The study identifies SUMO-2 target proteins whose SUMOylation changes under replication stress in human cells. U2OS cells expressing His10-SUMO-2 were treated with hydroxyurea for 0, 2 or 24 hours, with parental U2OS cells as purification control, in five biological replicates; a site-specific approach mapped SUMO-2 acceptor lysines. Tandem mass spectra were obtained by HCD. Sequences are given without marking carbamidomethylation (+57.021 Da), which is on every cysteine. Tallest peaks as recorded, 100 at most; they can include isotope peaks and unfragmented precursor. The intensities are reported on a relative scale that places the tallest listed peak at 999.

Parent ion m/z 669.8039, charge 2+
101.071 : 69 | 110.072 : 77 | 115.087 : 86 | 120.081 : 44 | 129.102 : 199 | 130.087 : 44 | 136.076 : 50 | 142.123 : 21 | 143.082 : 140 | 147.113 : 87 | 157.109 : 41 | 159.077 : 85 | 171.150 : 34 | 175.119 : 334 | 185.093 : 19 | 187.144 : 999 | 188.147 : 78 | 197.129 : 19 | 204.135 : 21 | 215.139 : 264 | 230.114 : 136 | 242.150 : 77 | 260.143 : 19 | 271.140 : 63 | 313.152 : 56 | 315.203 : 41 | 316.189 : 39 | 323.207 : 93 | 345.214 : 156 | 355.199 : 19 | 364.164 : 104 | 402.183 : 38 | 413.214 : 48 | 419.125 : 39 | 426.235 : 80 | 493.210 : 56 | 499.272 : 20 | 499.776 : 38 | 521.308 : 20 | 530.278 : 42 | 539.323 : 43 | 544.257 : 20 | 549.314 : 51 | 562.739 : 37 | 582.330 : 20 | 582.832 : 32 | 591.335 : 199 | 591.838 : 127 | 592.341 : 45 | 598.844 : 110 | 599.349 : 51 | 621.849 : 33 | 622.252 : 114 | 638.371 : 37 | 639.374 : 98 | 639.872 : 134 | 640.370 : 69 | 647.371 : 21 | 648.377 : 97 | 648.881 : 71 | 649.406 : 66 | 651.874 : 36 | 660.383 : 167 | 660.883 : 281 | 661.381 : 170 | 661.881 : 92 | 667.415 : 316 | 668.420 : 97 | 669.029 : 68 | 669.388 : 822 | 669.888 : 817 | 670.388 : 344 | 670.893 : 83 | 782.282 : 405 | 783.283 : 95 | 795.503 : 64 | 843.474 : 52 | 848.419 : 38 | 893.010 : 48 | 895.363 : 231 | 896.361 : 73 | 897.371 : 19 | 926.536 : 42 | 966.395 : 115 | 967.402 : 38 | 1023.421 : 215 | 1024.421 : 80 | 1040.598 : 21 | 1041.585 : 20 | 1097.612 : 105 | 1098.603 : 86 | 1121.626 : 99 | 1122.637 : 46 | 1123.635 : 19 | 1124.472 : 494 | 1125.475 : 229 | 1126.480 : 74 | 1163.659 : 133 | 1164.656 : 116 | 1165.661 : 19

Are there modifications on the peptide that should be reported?
None.

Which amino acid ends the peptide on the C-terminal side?
That is lysine (K).

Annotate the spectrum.
147.113 -> y(1)+; 204.135 -> y(2)+; 364.164 -> y(3)+; 493.210 -> y(4)+; 622.252 -> y(5)+; 782.282 -> y(6)+; 895.363 -> y(7)+; 966.395 -> y(8)+; 1023.421 -> y(9)+; 1124.472 -> y(10)+; 562.739 -> y(10)++; 215.139 -> b(2)+; 316.189 -> b(3)+; 129.102 -> y(1)-H2O+; 130.087 -> y(1)-NH3+; 197.129 -> b(2)-H2O+; 355.199 -> b(4)-H2O+; 426.235 -> b(5)-H2O+; 539.323 -> b(6)-H2O+; 187.144 -> a(2)+; 159.077 -> internal TG; 230.114 -> internal TGA; 242.150 -> internal GAI; 402.183 -> internal GAIC; 419.125 -> internal CEE; 188.147 -> a(2)+ 13C; 783.283 -> y(6)+ 13C; 896.361 -> y(7)+ 13C; 897.371 -> y(7)+ 13C2; 967.402 -> y(8)+ 13C; 1024.421 -> y(9)+ 13C; 1125.475 -> y(10)+ 13C; 1126.480 -> y(10)+ 13C2

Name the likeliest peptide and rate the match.
TITGAICEECGK (very high, 99%)

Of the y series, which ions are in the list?
y1, y2, y3, y4, y5, y6, y7, y8, y9 and y10.